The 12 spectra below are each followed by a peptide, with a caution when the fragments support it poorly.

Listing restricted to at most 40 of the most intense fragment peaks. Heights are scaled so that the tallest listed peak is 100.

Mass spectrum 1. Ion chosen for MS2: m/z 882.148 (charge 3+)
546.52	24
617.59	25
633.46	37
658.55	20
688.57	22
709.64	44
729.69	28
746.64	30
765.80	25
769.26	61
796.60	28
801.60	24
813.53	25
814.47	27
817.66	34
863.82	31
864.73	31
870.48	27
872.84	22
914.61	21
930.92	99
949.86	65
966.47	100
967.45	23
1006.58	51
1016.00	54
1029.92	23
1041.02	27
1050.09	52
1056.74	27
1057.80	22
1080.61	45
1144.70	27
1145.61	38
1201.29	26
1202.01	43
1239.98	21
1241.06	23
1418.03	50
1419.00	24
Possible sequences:
- EILEEVASFTERPIVLALSNPTSK selected as M+1 (confidence 99%)
Ion assignments:
ion	m/z
y5	546.52
y6	633.46
y7-NH3	729.69
y7	746.64
y22+++	801.60
y15++	813.53
y8	817.66
y17++ or y9	930.92
b17++	949.86
y18++	966.47
y19++	1016.00
y10	1029.92
b19-H2O++	1041.02
y21++	1144.70
y22++	1201.29
y12	1239.98

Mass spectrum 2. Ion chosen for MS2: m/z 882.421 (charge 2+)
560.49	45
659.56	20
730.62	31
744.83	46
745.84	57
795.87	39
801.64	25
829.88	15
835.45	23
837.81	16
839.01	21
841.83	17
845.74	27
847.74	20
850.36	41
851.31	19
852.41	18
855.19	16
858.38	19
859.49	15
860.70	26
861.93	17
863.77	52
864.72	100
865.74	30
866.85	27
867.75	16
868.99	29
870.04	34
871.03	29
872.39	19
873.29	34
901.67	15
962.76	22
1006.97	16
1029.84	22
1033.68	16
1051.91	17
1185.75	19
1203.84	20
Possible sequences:
- EMTEGSVEVAAVGDNVR selected as M+1 (confidence 50%)
Ion assignments:
ion	m/z
y5	560.49
y6	659.56
y7	730.62
y8	801.64
prec-H2O++	873.29
b9	962.76
y10	1029.84
b10	1033.68
b12-H2O	1185.75
b12	1203.84

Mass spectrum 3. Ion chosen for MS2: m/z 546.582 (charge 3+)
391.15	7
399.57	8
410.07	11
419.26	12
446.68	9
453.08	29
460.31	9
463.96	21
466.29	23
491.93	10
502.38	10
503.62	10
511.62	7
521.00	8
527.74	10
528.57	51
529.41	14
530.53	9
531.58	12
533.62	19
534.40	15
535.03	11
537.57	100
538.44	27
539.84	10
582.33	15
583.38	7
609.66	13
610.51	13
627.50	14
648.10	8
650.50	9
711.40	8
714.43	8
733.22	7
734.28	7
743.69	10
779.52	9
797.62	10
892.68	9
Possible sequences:
- WRPDLEEEYEDR selected as M+1 (confidence 45%)
Ion assignments:
ion	m/z
b6++	399.57
y3	419.26
b7++	463.96
b8++	528.57
y4	582.33
y4 iso1	583.38
y10++	648.10
b5-H2O	650.50
y5	711.40
b6	797.62

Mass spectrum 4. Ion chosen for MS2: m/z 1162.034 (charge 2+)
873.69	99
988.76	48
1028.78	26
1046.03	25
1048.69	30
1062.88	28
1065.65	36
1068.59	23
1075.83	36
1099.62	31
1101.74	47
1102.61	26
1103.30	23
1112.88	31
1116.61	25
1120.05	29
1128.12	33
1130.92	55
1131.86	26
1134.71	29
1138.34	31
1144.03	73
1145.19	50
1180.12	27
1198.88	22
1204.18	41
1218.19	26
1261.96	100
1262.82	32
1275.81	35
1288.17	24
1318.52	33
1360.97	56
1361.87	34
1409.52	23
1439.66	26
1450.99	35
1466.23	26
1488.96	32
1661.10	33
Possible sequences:
- FEEVSAGN[Deamidated]GAVVSSDPASVNEEK (confidence 55%)
Ion assignments:
ion	m/z
y8	873.69
y9	988.76
b11	1062.88
y10	1075.83
y12	1261.96
y12 iso1	1262.82
y13	1360.97
y13 iso1	1361.87
b15	1450.99
y15	1488.96
y17	1661.10

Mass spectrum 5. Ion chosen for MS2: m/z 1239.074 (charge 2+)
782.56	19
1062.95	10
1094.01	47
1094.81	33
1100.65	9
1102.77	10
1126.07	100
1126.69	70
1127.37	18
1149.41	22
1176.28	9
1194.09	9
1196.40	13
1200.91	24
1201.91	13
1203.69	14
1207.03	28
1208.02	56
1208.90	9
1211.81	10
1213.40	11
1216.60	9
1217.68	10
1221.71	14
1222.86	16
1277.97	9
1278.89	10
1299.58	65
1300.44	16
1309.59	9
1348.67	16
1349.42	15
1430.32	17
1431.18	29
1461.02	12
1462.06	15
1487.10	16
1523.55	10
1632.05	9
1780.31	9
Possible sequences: not identified

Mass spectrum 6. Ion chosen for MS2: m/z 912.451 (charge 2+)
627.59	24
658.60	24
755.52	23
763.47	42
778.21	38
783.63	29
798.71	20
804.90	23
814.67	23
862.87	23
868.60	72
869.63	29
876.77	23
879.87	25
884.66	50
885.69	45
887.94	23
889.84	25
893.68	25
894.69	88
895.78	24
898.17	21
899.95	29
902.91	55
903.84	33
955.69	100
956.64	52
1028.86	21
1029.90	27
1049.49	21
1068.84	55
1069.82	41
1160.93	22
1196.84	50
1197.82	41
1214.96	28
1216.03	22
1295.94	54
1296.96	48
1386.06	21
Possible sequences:
- SPDEVVQIATDMVGYAK selected as M+1 (confidence 85%)
Ion assignments:
ion	m/z
b6	627.59
b7	755.52
y7	783.63
b8 or y16++	868.60
y8	884.66
prec-H2O++	902.91
y9	955.69
y9 iso1	956.64
y10	1068.84
y10 iso1	1069.82
y11	1196.84
y11 iso1	1197.82
y12	1295.94
y12 iso1	1296.96

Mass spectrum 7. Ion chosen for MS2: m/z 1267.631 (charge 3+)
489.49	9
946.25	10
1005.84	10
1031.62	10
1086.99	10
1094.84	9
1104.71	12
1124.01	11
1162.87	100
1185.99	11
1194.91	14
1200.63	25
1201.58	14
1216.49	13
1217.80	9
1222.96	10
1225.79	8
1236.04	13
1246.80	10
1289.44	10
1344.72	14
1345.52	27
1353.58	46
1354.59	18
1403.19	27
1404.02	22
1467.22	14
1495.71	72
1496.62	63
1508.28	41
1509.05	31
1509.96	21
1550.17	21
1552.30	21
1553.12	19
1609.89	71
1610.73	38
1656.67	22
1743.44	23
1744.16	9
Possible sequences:
- SLNPAVDIGQVQGAFIQ[Deamidated]GLGYFLTEEFHYDPSTGK selected as M+1 (confidence 60%)
- SLNPAVDIGQVQ[Deamidated]GAFIQGLGYFLTEEFHYDPSTGK selected as M+1 (confidence 10%)
Ion assignments, assuming the first:
ion	m/z
y16++ or b19-H2O++	946.25
y19-NH3++ or y19-H2O++	1086.99
y32+++	1162.87
y33+++	1200.63
y21++	1225.79
y23++	1289.44
y24-H2O++	1344.72
y24++	1353.58
y25++	1403.19
y26++	1467.22
y27++	1495.71
b28-H2O++	1508.28
y28++	1552.30
y29++	1609.89
b30++	1656.67
y32++	1743.44

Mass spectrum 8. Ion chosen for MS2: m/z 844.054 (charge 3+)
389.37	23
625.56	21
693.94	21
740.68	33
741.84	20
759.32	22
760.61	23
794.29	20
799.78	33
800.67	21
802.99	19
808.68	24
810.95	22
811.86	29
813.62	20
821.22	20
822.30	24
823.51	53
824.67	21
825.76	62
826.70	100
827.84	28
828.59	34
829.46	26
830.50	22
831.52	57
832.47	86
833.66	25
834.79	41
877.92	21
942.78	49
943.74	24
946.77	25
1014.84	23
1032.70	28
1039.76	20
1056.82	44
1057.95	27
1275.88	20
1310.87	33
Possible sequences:
- YSEEHISSVYDYNTTDLVHEK selected as M+1 (confidence 75%)
Ion assignments:
ion	m/z
y5	625.56
y6	740.68
y6 iso1	741.84
y19+++	760.61
b7-H2O	828.59
y8	942.78
y8 iso1	943.74
b9	1032.70
y9-NH3	1039.76
y9	1056.82
y9 iso1	1057.95
b11	1310.87

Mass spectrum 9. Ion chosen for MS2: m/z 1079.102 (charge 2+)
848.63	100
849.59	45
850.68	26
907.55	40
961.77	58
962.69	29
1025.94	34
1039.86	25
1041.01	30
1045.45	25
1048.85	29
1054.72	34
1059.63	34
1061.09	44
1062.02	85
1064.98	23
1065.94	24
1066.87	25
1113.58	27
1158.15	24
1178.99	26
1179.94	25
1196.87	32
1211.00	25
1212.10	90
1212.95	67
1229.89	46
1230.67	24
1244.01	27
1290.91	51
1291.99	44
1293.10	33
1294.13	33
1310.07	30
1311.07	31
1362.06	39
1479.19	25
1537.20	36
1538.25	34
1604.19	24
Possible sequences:
- TIILLNQATDIINLW[Dioxidation]QQK (confidence 35%)
Ion assignments:
ion	m/z
y6	848.63
y6 iso1	849.59
y7	961.77
y7 iso1	962.69
b10-NH3	1066.87
b11-H2O	1178.99
b11	1196.87
y10	1290.91
y10 iso1	1291.99
b12	1310.07
b12 iso1	1311.07
y11	1362.06
b14	1537.20
b14 iso1	1538.25
y13	1604.19

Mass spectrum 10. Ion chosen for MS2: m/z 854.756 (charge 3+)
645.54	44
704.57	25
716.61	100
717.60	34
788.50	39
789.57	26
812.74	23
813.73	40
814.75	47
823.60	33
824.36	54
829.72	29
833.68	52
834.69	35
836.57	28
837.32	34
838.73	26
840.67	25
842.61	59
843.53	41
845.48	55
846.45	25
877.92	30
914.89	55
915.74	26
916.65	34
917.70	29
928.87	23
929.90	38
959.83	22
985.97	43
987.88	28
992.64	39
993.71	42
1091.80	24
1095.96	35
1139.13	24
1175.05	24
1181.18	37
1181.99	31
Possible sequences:
- EYVQALESQDSPVQASIADLQNR selected as M+1 (confidence 80%)
Ion assignments:
ion	m/z
y5	645.54
b6	704.57
y6	716.61
y6 iso1	717.60
y15-H2O++ or y7-NH3	812.74
b15-H2O++	814.75
b15++	823.60
y7	829.72
b7	833.68
b7 iso1	834.69
y8	916.65
y17++	929.90

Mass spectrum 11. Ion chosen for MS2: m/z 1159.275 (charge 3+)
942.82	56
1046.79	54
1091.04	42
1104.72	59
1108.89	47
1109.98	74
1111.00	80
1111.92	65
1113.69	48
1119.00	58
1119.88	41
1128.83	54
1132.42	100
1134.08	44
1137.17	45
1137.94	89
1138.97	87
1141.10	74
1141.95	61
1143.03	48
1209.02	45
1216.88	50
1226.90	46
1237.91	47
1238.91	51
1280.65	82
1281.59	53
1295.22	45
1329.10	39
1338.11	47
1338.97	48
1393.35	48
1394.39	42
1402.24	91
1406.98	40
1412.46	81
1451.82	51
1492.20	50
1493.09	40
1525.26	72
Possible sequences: no peptide assigned

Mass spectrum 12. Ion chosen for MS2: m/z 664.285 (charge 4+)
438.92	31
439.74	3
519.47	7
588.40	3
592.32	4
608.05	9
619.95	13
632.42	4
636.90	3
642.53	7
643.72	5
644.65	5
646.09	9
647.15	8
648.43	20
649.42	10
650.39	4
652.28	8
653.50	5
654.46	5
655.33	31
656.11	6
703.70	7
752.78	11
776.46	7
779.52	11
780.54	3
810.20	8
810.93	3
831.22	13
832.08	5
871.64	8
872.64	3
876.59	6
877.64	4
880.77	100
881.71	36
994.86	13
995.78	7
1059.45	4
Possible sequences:
- EPTAM[Oxidation]ETDKEDDKGDVPMEEGDAK selected as M+1 (confidence 75%)
- EPTAMETDKEDDKGDVPM[Oxidation]EEGDAK selected as M+1 (confidence 10%)
Ion assignments, assuming the first:
ion	m/z
y8++	438.92
y5	519.47
b11++	632.42
y6	648.43
y6 iso1	649.42
y20+++	752.78
b7	776.46
y7	779.52
y7 iso1	780.54
b15-H2O++	831.22
y8	876.59
y8 iso1	877.64
b16-H2O++	880.77
b18-H2O++	994.86

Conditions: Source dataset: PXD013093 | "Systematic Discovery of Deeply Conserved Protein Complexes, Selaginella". This sample is of Selaginella moellendorffii origin. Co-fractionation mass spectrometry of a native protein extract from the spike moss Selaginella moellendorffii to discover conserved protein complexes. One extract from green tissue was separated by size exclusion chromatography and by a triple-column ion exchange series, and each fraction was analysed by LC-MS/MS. The sample was digested using trypsin. The experiment used Orbitrap Fusion Lumos as its mass spectrometer. Expect fragment mass errors of up to 0.5 m/z.